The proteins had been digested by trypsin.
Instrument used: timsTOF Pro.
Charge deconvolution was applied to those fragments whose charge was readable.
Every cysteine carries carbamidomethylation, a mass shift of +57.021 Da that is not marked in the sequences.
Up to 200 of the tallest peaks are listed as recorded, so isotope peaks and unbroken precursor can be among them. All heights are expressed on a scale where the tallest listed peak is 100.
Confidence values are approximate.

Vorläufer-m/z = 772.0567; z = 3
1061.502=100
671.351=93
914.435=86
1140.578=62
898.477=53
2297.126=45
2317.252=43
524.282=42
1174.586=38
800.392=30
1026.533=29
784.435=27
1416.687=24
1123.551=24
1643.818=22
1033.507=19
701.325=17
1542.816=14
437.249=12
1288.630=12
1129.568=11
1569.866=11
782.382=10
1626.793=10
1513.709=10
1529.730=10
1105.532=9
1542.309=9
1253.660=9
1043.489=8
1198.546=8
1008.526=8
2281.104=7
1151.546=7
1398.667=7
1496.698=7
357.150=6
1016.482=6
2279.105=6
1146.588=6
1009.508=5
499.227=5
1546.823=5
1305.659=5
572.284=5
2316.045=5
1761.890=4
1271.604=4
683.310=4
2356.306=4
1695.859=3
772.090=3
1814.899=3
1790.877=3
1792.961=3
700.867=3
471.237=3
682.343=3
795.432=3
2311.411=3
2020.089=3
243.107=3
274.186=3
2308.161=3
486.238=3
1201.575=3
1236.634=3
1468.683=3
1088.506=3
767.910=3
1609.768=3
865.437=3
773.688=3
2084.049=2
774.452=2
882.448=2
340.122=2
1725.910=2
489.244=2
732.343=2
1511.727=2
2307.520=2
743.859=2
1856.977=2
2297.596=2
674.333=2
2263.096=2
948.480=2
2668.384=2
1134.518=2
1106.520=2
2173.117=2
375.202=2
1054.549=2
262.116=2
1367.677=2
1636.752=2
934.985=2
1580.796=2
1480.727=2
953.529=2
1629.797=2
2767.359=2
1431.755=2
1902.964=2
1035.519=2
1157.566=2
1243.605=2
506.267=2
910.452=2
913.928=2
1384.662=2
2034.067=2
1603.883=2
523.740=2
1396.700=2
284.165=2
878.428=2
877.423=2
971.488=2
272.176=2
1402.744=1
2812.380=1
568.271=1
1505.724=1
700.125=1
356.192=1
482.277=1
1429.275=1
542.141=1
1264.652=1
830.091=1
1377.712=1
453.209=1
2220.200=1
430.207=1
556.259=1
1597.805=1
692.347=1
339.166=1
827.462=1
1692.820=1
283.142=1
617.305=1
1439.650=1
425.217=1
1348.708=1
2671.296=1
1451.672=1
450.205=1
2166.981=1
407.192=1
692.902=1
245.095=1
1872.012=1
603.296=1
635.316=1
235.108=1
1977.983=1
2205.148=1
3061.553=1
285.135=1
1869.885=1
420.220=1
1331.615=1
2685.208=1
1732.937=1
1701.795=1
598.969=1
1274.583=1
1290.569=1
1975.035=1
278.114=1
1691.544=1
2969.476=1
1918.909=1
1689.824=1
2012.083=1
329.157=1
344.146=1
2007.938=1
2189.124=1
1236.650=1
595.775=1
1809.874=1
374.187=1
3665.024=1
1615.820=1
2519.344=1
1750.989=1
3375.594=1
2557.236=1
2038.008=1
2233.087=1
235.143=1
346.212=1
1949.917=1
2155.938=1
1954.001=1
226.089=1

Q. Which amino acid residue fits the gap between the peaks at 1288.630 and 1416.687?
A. Gap: 128.057 | Match: glutamine (Q) | Residue mass: 128.059

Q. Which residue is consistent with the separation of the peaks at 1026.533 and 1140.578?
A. A gap of 114.045 fits asparagine (N), residue mass 114.043.

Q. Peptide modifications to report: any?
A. Modifications to report: none.

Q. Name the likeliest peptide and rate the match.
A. DVFHTTVNFINQNLFSYVR
Assignment confidence: firm, 99%
Competing matches: -

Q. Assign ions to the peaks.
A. y2 = 274.186; y3 = 437.249; y4 = 524.282; y5 = 671.351; y6 = 784.435; y7 = 898.477; y8 = 1026.533; y9 = 1140.578; y10 = 1253.660; y11(2+) = 700.867; b4 = 499.227; b6 = 701.325; b7 = 800.392; b8 = 914.435; b9 = 1061.502; b10 = 1174.586; b11 = 1288.630; b12 = 1416.687; b14 = 1643.818; b15 = 1790.877; y3-17 = 420.220; y4-18 = 506.267; y8-18 = 1008.526; y8-17 = 1009.508; y9-17 = 1123.551; y10-17 = 1236.634; y11-17(2+) = 692.347; b6-18 = 683.310; b7-18 = 782.382; b9-18 = 1043.489; b10-17 = 1157.566; b11-17 = 1271.604; b12-18 = 1398.667; b13-17 = 1513.709; b14-17 = 1626.793; a4 = 471.237; a9 = 1033.507; a10 = 1146.588; a14 = 1615.820; int. FS = 235.108; int. NQ = 243.107; int. NF = 262.116; int. FH = 285.135; int. INQ = 356.192; int. NQN = 357.150; int. NFI = 375.202; int. NFIN = 489.244

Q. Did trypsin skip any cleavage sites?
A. Zero missed sites.

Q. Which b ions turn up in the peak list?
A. b4, b6, b7, b8, b9, b10, b11, b12, b14 and b15.

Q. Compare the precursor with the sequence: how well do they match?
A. The theoretical value, m/z 772.0587, yields a relative error of -2.6 ppm.

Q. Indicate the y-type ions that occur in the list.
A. y2, y3, y4, y5, y6, y7, y8, y9, y10 and y11.